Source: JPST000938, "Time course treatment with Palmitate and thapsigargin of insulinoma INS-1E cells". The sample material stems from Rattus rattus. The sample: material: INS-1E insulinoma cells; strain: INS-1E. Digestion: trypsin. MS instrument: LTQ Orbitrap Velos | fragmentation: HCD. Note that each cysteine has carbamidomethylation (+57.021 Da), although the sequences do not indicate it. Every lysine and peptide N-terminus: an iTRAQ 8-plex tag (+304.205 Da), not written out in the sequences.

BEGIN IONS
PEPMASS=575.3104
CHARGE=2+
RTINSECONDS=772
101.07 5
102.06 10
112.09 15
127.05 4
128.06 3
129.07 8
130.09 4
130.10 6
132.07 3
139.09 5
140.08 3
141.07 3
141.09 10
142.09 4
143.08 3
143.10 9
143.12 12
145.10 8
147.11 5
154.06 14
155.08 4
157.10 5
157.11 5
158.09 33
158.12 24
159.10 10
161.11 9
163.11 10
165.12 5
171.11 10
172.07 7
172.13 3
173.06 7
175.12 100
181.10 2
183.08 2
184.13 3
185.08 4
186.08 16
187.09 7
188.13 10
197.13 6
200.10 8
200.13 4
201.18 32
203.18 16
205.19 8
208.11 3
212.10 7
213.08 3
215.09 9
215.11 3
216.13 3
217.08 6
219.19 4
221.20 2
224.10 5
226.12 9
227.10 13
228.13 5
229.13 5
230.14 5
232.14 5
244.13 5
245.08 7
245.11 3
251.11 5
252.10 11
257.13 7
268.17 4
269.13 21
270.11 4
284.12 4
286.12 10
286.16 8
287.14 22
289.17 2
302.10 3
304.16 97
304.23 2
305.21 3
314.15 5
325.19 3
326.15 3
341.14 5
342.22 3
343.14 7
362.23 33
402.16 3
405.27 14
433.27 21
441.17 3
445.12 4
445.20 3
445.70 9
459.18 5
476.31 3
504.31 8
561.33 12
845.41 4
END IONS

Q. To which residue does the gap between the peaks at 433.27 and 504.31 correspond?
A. Subtraction gives 71.04, which matches the residue mass of alanine (A) (71.04).

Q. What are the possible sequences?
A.
1. GAAGLGDER (high, 99%)

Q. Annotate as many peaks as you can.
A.
* 175.12 = y1
* 304.16 = y2
* 362.23 = b1
* 433.27 = b2
* 504.31 = b3
* 561.33 = b4
* 157.11 = y1-H2O
* 158.09 = y1-NH3
* 287.14 = y2-NH3
* 402.16 = y3-NH3
* 459.18 = y4-NH3
* 405.27 = a2
* 476.31 = a3
* 200.10 = internal-AAG
* 228.13 = internal-GLG
* 302.10 = internal-GDE
* 102.06 = Imm-E
* 112.09 = Imm-R-NH3
* 305.21 = tag ion

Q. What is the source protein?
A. Band 4.1-like protein 4B (Epb41l4b, B2RYE5, Rattus norvegicus), residues 25 to 33.

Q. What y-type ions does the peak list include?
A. y1 and y2.

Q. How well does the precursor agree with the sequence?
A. The error is -2.6 ppm, given a calculated m/z of 575.3119.

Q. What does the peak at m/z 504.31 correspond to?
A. What appears at m/z 504.31 is b3, namely the first 3 residues (GAA), charge 1+.